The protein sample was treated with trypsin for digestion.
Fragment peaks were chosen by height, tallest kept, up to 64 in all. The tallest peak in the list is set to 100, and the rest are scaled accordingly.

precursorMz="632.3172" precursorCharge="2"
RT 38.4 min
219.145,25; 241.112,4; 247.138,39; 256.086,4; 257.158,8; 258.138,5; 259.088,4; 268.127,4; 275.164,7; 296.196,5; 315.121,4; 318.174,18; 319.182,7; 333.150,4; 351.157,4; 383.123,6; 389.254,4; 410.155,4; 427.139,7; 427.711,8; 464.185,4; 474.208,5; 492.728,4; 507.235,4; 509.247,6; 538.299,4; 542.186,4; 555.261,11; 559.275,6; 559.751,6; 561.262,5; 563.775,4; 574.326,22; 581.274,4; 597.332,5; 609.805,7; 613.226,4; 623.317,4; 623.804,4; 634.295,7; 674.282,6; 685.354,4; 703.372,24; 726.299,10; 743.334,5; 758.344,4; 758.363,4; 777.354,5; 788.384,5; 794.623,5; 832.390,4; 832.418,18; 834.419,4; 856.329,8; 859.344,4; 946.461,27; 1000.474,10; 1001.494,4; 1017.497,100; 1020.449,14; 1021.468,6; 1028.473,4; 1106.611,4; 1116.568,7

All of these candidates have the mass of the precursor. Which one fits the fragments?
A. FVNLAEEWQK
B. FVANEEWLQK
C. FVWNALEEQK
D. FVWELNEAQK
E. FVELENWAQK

FVANEEWLQK, option B. Count of matched b and y ions: 3 for A, 8 for B, 3 for C, 3 for D and 3 for E.

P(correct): 99%
Fragment ions: 1017.497 y8, 247.138 b2, 946.461 y7, 219.145 a2, 703.372 y5, 574.326 y4, 832.418 y6, 318.174 b3, 1000.474 y8-NH3, 257.158 y2-H2O, 1116.568 y9, 509.247 y8++, 561.262 b5, 623.317 precursor-H2O++, 859.344 b7-NH3, 685.354 y5-H2O, 623.804 precursor-NH3++